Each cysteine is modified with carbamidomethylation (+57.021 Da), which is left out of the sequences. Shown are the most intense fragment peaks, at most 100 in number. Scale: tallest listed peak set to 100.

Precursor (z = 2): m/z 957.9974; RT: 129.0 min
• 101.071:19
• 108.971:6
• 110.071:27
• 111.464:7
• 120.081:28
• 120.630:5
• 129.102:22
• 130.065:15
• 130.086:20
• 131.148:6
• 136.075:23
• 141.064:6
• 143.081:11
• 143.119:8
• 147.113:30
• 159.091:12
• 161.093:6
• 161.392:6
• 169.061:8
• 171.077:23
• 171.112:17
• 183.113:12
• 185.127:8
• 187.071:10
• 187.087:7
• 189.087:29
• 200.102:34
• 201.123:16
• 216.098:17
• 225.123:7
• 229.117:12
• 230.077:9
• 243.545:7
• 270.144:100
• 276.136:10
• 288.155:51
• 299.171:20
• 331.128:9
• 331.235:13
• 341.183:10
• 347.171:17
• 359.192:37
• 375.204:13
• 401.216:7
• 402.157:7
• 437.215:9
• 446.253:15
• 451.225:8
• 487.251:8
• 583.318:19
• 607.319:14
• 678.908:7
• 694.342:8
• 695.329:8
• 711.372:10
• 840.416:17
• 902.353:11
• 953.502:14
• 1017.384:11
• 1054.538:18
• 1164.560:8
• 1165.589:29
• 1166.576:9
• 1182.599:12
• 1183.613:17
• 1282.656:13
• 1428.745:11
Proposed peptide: STVAQFVQTLEQHDALK
Chance of being right: 99%
Modified residues: none; Molecular formula: C84H135N23O28; Calculated monoisotopic mass: 1913.9847 Da; Error: -2.3 ppm; Explained intensity: 74%; Protein match: ATP synthase subunit alpha (DASC09_000490, A0AAV5QDC8); Position in protein: 251-267; Neutral mass: 1913.980 Da
Annotated peaks: Imm-Q (101.071) | Imm-H (110.071) | Imm-F (120.081) | y1-H2O+ (129.102) | y1-NH3+ (130.086) | int(VA-CO) (143.119) | y1+ (147.113) | a2+ (161.093) | b2-H2O+ (171.077) | int(VA) (171.112) | int(TV-H2O) (183.113) | int(AL) (185.127) | int(DA) (187.071) | b2+ (189.087) | int(AQ) (200.102) | int(TV) (201.123) | b3-H2O+ (270.144) | int(QF) (276.136) | b3+ (288.155) | int(VAQ) (299.171) | y3+ (331.235) | b4-H2O+ (341.183) | int(AQF) (347.171) | b4+ (359.192) | int(QFV) (375.204) | int(HDAL) (437.215) | y4+ (446.253) | b5+ (487.251) | y5+ (583.318) | y6-NH3+ (694.342) | y6+ (711.372) | y7+ (840.416) | y8+ (953.502) | y9+ (1054.538) | y10-NH3+ (1165.589) | y10+ (1182.599) | y10+ isotope (1183.613) | y12+ (1428.745)

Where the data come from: Protease: trypsin. Recorded with HCD fragmentation (instrument: Q Exactive).